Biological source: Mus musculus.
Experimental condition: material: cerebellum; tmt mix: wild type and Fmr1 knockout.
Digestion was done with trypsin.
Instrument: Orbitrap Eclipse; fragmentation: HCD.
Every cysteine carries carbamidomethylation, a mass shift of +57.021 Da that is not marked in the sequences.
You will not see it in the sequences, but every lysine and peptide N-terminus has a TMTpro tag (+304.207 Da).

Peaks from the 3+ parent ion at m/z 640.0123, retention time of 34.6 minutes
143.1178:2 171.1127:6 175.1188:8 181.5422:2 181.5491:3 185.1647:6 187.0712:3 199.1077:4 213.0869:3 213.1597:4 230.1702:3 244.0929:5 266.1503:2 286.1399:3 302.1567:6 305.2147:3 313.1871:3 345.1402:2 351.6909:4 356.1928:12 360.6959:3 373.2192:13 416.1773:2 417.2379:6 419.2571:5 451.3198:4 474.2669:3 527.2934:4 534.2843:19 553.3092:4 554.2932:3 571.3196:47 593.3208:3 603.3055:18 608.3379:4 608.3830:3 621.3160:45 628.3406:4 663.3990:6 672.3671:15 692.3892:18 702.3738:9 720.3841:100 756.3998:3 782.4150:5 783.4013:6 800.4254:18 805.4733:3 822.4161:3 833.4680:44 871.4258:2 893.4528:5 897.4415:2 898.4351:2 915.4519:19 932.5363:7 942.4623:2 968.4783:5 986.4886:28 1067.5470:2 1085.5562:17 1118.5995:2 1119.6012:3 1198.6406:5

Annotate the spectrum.
mz,ion
175.1188,y(1) +R
373.2192,y(3) +PT
474.2669,y(4) +T
571.3196,y(5) +P
672.3671,y(6) +T
800.4254,y(7) +Q
915.4519,y(8) +D
986.4886,y(9) +A
1085.5562,y(10) +V
1198.6406,y(11) +I
419.2571,b(1) +N
534.2843,b(2) +D
621.3160,b(3) +S
720.3841,b(4) +V
833.4680,b(5) +I
932.5363,b(6) +V
1118.5995,b(8) +AD
356.1928,y(3)-NH3
553.3092,y(5)-H2O
554.2932,y(5)-NH3
782.4150,y(7)-H2O
783.4013,y(7)-NH3
897.4415,y(8)-H2O
968.4783,y(9)-H2O
1067.5470,y(10)-H2O
603.3055,b(3)-H2O
702.3738,b(4)-H2O
593.3208,a(3)
692.3892,a(4)
805.4733,a(5)
143.1178,internal VA-CO
171.1127,internal VA
185.1647,internal VI-CO
187.0712,internal AD
199.1077,internal TP
213.1597,internal VI
244.0929,internal DQ
286.1399,internal VAD
345.1402,internal DQT
416.1773,internal ADQT
305.2147,tag ion
1119.6012,b(8) isotope

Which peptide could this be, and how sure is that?
NDSVIVADQTPTPTR (firm)

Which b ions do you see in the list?
b1, b2, b3, b4, b5, b6 and b8.

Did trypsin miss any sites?
The peptide contains none.

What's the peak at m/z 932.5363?
mz=932.5363; ion=b(6); description=the first 6 residues (NDSVIV), charge 1+